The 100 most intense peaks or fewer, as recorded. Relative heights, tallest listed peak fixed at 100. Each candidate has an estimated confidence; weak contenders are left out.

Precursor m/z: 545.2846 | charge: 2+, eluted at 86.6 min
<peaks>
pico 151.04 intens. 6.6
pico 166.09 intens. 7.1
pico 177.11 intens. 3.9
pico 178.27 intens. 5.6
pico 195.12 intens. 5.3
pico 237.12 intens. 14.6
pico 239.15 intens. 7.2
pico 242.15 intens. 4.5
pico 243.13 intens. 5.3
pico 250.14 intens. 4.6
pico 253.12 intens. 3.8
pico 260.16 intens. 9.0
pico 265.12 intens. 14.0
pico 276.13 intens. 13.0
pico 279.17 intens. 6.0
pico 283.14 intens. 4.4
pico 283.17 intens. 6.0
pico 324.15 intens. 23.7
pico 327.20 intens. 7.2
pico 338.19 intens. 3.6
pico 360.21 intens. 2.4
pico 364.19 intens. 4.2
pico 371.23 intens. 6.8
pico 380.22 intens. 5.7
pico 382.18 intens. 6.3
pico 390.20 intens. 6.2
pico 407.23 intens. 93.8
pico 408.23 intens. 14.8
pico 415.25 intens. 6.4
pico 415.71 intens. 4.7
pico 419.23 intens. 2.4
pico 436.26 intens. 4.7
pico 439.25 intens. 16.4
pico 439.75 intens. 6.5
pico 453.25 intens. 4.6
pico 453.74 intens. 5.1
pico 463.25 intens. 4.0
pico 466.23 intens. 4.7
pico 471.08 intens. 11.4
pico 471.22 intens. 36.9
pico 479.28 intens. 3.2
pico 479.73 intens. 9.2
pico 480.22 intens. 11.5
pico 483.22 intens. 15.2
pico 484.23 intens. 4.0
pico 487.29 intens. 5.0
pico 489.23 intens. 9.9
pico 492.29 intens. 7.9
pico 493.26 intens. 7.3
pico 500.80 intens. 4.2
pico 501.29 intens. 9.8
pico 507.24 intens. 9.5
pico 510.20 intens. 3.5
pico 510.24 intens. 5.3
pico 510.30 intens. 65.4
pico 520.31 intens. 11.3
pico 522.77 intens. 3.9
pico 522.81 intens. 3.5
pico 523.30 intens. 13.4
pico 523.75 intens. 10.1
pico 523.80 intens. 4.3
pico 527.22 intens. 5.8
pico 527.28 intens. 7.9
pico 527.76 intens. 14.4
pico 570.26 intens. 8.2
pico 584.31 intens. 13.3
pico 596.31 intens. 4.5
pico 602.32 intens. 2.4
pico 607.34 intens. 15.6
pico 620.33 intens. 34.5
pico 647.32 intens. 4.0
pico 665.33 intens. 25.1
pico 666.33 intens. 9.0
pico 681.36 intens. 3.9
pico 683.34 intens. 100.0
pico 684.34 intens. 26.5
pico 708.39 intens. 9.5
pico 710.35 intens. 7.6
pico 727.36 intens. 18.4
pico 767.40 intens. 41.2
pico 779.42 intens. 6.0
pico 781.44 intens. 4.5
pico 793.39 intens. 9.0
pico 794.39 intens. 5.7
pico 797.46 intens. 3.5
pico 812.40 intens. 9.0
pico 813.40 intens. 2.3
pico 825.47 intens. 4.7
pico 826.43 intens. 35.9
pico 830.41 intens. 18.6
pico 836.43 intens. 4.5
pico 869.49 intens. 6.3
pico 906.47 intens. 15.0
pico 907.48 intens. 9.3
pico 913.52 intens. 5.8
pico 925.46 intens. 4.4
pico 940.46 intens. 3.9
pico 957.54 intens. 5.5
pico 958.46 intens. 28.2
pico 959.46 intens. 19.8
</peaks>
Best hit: FYATSIFQL (confidence 99%)
Theoretical neutral mass: 1088.5542 Da
Bonds covered: 6 of 8
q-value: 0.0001
From protein: Serine/threonine-protein kinase 36 (STK36, Q9NRP7)
Organism: Homo sapiens
Measured neutral mass: 1088.555 Da
Fragment matches:
y2 +QL: 260.16
y3 +F: 407.23
y4 +I: 520.31
y5 +S: 607.34
y6 +T: 708.39
b3 +FYA: 382.18
b4 +T: 483.22
b5 +S: 570.26
b6 +I: 683.34
b7 +F: 830.41
b8 +Q: 958.46
y2-H2O: 242.15
y2-NH3: 243.13
y3-NH3: 390.20
y8-NH3: 925.46
b6-H2O: 665.33
b7-H2O: 812.40
b8-H2O: 940.46
a2: 283.14
y3 isotope: 408.23
b4 isotope: 484.23
b6-H2O isotope: 666.33
b6 isotope: 684.34
b7-H2O isotope: 813.40
Likely also present: LYTELFTGF (2+), giving y1 166.09, y3 324.15, y4 471.22, b4 507.24, y5 584.31, b5 620.33, b6 767.40

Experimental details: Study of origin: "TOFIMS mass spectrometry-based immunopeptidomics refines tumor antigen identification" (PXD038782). Biological source: Homo sapiens. Recorded for this sample: extract: HLA ligand immunoaffinity purification; method: Orbitrap Fusion Lumos DDA. A protease was not used on the sample before the peptides were measured. Fragmentation was done with CID.